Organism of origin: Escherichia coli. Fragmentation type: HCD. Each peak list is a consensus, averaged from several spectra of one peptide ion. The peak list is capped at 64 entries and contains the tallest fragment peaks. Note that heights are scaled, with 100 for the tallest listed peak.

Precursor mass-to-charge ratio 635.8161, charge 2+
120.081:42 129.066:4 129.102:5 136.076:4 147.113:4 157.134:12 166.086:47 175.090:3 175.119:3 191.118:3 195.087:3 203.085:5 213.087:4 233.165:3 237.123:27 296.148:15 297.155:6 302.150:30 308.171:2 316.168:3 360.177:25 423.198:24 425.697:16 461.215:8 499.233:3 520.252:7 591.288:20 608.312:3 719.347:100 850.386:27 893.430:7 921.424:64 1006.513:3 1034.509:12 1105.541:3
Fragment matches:
120.081  immonium F
166.086  y1
175.090  int(MA-CO)
195.087  b2
203.085  int(MA)
213.087  int(DP)
237.123  y2
296.148  b6++
297.155  int(PAQ)
308.171  b3
316.168  int(MAL)
360.177  b7++
423.198  b4
425.697  b8++
461.215  b9++
499.233  int(PAQMA)
520.252  b5
591.288  b6
719.347  b7
850.386  b8
893.430  a9
921.424  b9
1006.513  a10
1034.509  b10
1105.541  b11
Top hit: HGLDPAQMALAF
Conf.: 99%
Mods: none; Formula: C57H87N15O16S; Cleavages seen: 10 of 11; From protein: Protein tas (tas, P0A9T4); Residues: 284-295; Order not shown by the fragments: H1-G2